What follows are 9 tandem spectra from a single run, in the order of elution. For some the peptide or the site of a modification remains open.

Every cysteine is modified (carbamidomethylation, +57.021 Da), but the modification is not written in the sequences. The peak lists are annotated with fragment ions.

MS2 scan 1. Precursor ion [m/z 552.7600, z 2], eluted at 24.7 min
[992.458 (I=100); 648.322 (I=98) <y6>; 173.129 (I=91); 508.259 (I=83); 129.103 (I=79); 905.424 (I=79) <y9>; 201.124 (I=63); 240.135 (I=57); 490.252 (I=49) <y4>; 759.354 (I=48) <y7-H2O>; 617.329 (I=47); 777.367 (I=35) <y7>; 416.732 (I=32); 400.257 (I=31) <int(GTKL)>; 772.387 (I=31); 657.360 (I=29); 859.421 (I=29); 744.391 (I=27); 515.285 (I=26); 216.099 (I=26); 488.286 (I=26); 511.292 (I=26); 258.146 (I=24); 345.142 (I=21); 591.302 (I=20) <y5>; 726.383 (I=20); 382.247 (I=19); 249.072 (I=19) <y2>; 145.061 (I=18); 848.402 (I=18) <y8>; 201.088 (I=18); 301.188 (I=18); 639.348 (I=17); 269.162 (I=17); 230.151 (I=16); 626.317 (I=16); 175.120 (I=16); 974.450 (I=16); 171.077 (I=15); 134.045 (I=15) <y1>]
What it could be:
- (+43.01)-VGGAEGTKLDD - 0.90
Precursor error: -3.6 ppm
Observed mass: 1103.505 Da
Order taken from the database: V1-G2, K8-L9

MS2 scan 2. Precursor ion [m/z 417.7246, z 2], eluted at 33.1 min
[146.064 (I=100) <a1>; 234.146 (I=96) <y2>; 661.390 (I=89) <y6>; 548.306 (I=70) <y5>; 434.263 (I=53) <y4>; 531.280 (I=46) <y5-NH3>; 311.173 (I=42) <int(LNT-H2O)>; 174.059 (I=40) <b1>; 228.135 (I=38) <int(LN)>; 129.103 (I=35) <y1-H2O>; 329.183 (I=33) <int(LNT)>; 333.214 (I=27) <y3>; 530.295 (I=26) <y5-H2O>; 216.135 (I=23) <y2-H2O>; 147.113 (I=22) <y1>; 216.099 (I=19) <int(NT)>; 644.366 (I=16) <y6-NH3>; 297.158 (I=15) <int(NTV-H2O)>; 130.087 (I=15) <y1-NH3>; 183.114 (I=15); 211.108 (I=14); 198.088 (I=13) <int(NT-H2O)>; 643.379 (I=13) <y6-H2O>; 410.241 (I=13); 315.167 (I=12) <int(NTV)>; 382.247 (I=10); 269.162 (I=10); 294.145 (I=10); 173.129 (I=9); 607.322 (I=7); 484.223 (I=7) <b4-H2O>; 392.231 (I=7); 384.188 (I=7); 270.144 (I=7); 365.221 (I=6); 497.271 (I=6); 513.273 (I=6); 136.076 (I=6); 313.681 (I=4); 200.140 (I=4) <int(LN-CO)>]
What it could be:
- (+42.01)-MLNTVSK - 0.99
Precursor error: +3.5 ppm
Observed mass: 833.435 Da
Order taken from the database: none

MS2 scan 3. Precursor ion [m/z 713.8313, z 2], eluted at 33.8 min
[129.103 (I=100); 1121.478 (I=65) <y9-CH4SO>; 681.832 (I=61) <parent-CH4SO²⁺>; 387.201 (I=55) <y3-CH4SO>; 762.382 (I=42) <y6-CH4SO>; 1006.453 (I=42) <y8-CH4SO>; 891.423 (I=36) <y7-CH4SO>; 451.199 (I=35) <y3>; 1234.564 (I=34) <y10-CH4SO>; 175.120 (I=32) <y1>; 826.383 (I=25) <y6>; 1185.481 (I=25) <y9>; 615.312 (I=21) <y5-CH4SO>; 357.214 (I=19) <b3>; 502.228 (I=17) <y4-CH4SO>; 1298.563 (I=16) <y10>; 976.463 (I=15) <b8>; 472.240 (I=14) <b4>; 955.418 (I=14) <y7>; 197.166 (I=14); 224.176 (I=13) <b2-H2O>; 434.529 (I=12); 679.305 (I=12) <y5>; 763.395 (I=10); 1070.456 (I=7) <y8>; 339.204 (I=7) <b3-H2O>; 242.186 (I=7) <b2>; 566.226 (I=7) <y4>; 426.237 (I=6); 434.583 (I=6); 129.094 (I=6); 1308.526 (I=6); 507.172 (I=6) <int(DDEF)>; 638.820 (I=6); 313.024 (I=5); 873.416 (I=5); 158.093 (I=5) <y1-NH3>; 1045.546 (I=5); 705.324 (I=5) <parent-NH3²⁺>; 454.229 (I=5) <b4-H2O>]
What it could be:
- KLDDEFLDM(+15.99)ER - 0.99
Precursor error: +2.4 ppm
Observed mass: 1425.648 Da
Order taken from the database: M9-E10

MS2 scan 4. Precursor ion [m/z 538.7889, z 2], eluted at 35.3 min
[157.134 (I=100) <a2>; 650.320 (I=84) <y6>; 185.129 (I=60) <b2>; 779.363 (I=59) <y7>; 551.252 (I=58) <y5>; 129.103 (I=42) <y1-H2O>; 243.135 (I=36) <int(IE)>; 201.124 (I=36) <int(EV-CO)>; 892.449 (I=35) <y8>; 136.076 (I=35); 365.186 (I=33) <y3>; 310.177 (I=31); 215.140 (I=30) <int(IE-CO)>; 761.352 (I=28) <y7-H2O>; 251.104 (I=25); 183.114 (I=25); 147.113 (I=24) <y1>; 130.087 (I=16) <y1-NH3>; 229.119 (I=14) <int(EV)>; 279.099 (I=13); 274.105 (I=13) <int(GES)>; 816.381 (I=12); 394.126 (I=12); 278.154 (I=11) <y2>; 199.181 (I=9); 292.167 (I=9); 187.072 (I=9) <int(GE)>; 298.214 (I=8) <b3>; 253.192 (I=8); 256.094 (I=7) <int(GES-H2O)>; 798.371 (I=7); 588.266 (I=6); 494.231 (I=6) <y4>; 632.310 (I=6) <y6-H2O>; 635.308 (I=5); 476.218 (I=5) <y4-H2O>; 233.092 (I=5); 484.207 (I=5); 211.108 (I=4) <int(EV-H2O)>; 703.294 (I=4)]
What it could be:
- ALIEVGESMK - 0.99
Precursor error: +4.5 ppm
Observed mass: 1075.563 Da
Order taken from the database: A1-L2

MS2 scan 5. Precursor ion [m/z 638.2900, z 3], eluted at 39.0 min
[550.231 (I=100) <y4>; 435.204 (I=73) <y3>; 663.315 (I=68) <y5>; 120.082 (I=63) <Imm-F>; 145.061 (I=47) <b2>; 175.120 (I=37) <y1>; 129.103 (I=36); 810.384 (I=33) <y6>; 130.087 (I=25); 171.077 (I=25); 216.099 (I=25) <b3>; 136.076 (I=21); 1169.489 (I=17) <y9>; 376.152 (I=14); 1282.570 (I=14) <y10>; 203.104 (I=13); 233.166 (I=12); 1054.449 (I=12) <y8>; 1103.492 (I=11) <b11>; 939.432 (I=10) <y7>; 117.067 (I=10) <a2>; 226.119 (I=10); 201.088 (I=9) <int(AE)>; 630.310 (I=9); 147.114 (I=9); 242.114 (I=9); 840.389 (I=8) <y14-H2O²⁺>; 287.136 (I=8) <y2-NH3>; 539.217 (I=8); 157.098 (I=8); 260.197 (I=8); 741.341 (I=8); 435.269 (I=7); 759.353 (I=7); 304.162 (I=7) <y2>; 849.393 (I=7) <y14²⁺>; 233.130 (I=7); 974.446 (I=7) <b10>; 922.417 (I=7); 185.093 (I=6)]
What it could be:
- SGAEGTKLDDEFLDMER - 0.90
Precursor error: -2.0 ppm
Observed mass: 1911.848 Da
Order taken from the database: S1-G2, E4-K7

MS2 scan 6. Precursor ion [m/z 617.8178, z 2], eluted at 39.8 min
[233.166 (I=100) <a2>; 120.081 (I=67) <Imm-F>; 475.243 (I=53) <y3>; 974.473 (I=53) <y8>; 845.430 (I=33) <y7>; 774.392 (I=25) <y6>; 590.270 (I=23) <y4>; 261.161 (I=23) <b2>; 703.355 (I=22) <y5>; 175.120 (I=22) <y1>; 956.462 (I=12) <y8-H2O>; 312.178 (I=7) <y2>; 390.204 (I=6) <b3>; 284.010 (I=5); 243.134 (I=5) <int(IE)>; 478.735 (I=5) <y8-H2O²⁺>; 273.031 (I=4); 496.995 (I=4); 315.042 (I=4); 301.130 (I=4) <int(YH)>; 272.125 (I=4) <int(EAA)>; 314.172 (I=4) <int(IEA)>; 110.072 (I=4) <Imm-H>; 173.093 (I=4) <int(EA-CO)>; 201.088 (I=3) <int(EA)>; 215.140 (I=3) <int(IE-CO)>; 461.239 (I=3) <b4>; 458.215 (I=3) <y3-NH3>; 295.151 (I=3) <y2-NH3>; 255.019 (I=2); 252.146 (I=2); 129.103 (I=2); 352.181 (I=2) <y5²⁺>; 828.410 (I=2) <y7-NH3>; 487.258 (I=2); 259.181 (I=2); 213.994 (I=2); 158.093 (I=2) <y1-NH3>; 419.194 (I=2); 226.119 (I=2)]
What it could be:
- FIEAALDYHR - 0.99
Precursor error: +5.5 ppm
Observed mass: 1233.621 Da
Order taken from the database: F1-I2

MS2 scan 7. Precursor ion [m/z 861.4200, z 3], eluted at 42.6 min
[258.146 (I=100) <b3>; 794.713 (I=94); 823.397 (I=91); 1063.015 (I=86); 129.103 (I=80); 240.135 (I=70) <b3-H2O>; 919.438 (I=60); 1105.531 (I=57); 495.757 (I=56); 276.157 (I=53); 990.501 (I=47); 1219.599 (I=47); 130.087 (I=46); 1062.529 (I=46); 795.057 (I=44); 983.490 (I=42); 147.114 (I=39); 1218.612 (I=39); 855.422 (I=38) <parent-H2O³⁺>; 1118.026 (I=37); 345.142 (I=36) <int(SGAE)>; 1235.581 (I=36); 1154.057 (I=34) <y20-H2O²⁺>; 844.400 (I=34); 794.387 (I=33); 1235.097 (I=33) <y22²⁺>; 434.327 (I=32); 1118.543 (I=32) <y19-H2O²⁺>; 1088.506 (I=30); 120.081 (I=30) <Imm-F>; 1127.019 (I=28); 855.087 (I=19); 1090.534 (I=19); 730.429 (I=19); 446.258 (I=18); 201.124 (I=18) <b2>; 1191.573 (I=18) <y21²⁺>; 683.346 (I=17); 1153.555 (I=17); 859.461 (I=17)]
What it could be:
- ISGAEGTKLDDEFLDMERKIDVT - 0.60
- another sequence or form - 0.40
Observed mass: 2581.238 Da

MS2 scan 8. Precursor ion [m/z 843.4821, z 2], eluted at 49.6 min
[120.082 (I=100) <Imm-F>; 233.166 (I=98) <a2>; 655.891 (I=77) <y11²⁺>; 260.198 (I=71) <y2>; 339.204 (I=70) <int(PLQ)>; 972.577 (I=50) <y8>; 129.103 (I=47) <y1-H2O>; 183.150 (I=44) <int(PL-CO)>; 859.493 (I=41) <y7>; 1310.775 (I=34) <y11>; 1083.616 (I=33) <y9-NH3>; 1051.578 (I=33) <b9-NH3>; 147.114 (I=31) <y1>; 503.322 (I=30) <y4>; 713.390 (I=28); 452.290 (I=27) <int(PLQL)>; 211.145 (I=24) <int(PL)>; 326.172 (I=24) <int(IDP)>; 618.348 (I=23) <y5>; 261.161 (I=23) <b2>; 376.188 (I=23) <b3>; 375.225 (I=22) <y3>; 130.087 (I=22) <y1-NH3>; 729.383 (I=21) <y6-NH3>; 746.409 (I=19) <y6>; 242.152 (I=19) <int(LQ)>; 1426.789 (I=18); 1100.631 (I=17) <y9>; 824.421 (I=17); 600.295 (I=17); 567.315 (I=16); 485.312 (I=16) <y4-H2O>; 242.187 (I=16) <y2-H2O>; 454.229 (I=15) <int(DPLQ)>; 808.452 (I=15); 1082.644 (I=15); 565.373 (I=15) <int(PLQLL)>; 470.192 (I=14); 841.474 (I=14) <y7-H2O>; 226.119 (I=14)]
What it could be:
- FIDPLQLLQDKDLK - 0.99
Precursor error: +5.7 ppm
Observed mass: 1684.950 Da
Order taken from the database: F1-I2, P4-L5

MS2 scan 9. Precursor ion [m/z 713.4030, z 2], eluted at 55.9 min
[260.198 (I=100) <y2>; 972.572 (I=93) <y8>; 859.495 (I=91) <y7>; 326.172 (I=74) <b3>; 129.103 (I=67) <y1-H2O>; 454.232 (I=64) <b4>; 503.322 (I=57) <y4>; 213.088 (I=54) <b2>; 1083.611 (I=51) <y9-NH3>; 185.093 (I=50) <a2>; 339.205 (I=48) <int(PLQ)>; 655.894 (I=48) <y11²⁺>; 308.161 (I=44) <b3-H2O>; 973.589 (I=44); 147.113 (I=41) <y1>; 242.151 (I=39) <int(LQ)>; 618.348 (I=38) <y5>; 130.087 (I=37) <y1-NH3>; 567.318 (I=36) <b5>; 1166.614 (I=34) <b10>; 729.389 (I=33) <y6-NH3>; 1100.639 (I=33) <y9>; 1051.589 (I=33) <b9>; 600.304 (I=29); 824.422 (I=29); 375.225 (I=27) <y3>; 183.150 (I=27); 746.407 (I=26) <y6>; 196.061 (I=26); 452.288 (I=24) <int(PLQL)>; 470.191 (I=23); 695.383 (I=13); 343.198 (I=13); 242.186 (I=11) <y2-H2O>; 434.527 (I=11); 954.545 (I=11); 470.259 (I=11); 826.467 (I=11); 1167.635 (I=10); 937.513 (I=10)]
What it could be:
- DPLQLLQDKDLK - 0.99
Precursor error: +2.8 ppm
Observed mass: 1424.791 Da
Order taken from the database: none

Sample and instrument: The sample is from Homo sapiens. Precursor fragmentation: HCD.